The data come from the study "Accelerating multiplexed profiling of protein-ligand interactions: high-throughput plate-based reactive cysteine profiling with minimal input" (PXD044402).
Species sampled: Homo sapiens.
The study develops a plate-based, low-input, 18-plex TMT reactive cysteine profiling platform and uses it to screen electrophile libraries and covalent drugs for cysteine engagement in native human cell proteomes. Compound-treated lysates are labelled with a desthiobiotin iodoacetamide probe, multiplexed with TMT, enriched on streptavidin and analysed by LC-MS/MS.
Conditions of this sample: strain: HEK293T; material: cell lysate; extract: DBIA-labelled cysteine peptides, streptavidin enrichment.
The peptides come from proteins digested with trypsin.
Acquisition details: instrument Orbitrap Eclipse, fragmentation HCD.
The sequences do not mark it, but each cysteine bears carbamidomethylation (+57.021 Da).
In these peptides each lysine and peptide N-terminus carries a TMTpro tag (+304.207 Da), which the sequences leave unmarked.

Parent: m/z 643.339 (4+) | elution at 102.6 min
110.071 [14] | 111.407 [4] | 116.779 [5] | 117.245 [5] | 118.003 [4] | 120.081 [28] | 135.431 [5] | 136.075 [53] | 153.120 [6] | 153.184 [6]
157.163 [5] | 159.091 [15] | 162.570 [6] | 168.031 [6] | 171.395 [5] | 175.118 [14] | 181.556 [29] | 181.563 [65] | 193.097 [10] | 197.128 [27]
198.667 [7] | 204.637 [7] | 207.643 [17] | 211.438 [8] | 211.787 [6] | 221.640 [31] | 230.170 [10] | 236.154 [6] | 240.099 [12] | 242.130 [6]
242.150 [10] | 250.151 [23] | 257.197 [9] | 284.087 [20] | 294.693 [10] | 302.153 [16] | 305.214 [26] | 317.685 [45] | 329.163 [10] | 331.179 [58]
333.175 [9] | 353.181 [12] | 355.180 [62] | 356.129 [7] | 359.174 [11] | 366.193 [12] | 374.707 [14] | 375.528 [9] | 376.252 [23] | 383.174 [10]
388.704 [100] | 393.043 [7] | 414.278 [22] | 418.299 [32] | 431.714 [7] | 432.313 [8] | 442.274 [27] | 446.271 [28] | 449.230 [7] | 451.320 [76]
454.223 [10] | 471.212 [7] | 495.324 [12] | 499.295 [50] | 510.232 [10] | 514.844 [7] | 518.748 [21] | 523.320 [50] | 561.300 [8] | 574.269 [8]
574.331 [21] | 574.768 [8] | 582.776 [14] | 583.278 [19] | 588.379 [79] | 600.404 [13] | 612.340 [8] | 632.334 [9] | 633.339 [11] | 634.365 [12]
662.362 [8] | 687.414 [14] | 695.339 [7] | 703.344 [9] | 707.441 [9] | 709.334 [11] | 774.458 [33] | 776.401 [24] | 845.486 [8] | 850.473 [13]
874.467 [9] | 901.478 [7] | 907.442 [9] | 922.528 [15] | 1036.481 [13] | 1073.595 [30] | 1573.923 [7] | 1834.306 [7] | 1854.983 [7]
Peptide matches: {"HGYNMEQALGMLFWHK": 0.99}
Monoisotopic mass: 2569.3219 Da
Matched intensity: 44%
Bond coverage: 11 of 15
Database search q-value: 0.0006
Source protein: REST corepressor 1 (RCOR1, Q9UKL0)
Organism: Homo sapiens
Order not shown by the fragments: A8-G10, M11-F13
Labelled peaks: imm(H) at 110.071 | imm(F) at 120.081 | imm(Y) at 136.075 | imm(W) at 159.091 | b1++ at 221.640 | ALG internal at 242.150 | b2++ at 250.151 | y2++ at 294.693 | LGM internal at 302.153 | intact tag at 305.214 | b4++ at 388.704 | a1 at 414.278 | b1 at 442.274 | y1 at 451.320 | b5++ at 454.223 | FWH internal at 471.212 | b2 at 499.295 | b6-NH3++ at 510.232 | b6++ at 518.748 | b7++ at 582.776 | b7++ isotope at 583.278 | y2 at 588.379 | a3 at 634.365 | b3 at 662.362 | b10++ at 703.344 | y3 at 774.458 | b4 at 776.401 | b5 at 907.442 | b6 at 1036.481